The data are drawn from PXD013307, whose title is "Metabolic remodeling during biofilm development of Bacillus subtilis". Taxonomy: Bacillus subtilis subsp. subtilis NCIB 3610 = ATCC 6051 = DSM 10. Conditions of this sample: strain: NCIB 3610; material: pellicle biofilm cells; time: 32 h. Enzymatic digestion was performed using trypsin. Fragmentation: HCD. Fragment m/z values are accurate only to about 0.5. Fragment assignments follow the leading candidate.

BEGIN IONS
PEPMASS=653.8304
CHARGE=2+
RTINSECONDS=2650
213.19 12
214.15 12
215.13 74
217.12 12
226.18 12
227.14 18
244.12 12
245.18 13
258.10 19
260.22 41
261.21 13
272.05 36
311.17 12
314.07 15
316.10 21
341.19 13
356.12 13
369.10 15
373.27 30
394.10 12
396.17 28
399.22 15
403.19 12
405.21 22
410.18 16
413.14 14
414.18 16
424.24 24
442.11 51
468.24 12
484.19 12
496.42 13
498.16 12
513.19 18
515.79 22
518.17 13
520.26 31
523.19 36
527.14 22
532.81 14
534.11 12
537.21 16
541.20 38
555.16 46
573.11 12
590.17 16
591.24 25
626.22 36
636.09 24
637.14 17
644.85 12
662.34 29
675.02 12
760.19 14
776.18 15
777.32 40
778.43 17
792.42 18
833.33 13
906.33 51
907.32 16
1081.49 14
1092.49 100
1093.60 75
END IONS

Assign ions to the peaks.
1092.49 y10, 1093.60 y10 iso1, 215.13 b2, 906.33 y8, 260.22 y2, 777.32 y7, 272.05 b3, 520.26 y4, 373.27 y3, 662.34 y6, 591.24 y5, 778.43 y7 iso1, 907.32 y8 iso1, 518.17 y9++, 356.12 y3-NH3, 644.85 parent-H2O++, 244.12 a3

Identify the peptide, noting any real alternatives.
{"DVGEEDAAFILK": 0.99}

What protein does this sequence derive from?
UPF0699 transmembrane protein YdbT (ydbT, P96616), residues 473 to 484.

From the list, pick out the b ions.
b2 and b3.

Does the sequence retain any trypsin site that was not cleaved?
No.